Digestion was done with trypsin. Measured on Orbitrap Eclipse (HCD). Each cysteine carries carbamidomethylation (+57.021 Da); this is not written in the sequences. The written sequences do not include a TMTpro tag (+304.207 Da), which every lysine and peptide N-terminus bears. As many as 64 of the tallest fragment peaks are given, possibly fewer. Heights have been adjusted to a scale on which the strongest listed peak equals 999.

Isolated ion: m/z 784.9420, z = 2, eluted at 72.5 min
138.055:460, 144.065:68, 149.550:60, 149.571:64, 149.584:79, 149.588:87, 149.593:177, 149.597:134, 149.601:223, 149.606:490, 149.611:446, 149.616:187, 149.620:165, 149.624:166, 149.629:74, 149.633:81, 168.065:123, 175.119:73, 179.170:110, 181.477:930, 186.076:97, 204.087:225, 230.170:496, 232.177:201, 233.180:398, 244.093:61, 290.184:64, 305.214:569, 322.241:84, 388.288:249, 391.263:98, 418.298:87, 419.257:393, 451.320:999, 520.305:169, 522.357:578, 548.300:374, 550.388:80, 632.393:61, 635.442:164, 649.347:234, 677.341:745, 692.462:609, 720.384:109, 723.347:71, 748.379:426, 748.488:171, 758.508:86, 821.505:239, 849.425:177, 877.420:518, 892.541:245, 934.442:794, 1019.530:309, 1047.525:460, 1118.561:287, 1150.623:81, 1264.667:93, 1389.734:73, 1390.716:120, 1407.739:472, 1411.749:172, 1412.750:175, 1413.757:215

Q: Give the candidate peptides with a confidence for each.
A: {"NEEAEGLAK": "99%"}

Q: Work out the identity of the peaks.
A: {"cleaved tag": 305.21, "a1": 391.26, "b1": 419.26, "y1": 451.32, "a2": 520.31, "y2": 522.36, "b2": 548.30, "y3": 635.44, "a3": 649.35, "b3": 677.34, "y4": 692.46, "a4": 720.38, "b4": 748.38, "y5": 821.51, "a5": 849.43, "b5": 877.42, "y6": 892.54, "b6": 934.44, "a7": 1019.53, "b7": 1047.53, "b8": 1118.56, "y8": 1150.62}

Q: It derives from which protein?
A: Ras-related protein Rab-23 (Rab23, P35288, Mus musculus), residues 133 to 141.